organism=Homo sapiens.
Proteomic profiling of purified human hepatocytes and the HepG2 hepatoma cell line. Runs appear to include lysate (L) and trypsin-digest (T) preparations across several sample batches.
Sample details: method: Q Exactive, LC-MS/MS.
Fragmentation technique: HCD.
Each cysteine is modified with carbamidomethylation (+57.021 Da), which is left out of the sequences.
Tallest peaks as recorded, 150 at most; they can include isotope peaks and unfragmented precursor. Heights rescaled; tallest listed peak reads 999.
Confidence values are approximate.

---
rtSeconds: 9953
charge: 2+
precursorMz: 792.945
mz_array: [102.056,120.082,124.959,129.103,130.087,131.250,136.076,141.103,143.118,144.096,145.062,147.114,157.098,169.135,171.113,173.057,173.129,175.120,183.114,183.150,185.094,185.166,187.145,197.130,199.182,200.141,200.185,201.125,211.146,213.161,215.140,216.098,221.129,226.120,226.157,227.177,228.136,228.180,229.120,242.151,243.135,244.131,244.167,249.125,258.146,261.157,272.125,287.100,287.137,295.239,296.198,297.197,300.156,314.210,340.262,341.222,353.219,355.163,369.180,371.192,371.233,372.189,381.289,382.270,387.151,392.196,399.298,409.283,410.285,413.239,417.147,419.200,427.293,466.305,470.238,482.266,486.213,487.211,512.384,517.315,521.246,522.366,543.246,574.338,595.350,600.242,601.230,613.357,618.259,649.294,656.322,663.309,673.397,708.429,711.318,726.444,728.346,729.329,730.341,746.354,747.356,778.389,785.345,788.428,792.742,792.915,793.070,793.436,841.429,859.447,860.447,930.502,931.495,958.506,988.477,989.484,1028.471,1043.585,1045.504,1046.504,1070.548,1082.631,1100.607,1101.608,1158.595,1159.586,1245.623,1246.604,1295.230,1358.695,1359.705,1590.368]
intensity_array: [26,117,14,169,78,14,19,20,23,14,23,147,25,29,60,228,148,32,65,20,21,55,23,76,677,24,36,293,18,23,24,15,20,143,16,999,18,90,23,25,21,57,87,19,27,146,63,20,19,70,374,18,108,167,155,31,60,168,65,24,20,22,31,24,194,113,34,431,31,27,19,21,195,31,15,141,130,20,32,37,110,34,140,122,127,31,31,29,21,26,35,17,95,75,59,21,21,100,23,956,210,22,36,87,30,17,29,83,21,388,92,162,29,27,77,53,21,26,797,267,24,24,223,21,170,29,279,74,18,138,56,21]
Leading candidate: ILLSIGELPQEMNK
Certainty: 0.99
Competing matches: none
PTMs: none | Formula: C70H121N17O22S | Calculated mass: 1583.8593 Da | Share of listed intensity explained: 70% | Bond coverage: 12 of 13 | Taxon: Homo sapiens | Order not shown by the fragments: none
Peak assignments: 102.056 immonium E, 129.103 y1-H2O+, 130.087 y1-NH3+, 143.118 internal IG-CO, 147.114 y1+, 171.113 internal IG, 173.129 internal LS-CO, 183.114 internal LS-H2O, 183.150 internal LP-CO, 199.182 a2+, 200.185 a2+ M+1, 201.125 internal LS, 211.146 internal LP, 215.140 internal EL-CO, 226.120 internal PQ, 227.177 b2+, 228.180 b2+ M+1, 243.135 internal EL, 244.131 y2-NH3+, 258.146 internal SIG, 261.157 y2+, 296.198 internal LLS-H2O, 300.156 internal IGE, 314.210 internal LLS, 340.262 b3+, 355.163 internal PQE, 371.233 internal LSIG, 392.196 y3+, 399.298 a4+, 409.283 b4-H2O+, 410.285 b4-H2O+ M+1, 413.239 internal IGEL, 427.293 b4+, 521.246 y4+, 522.366 b5-H2O+, 649.294 y5+, 708.429 b7-H2O+, 726.444 b7+, 728.346 y6-H2O+, 729.329 y6-NH3+, 746.354 y6+, 747.356 y6+ M+1, 841.429 y7-H2O+, 859.447 y7+, 860.447 y7+ M+1, 988.477 y8+, 989.484 y8+ M+1, 1028.471 y9-NH3+, 1045.504 y9+, 1046.504 y9+ M+1, 1158.595 y10+, 1245.623 y11+, 1358.695 y12+, 1359.705 y12+ M+1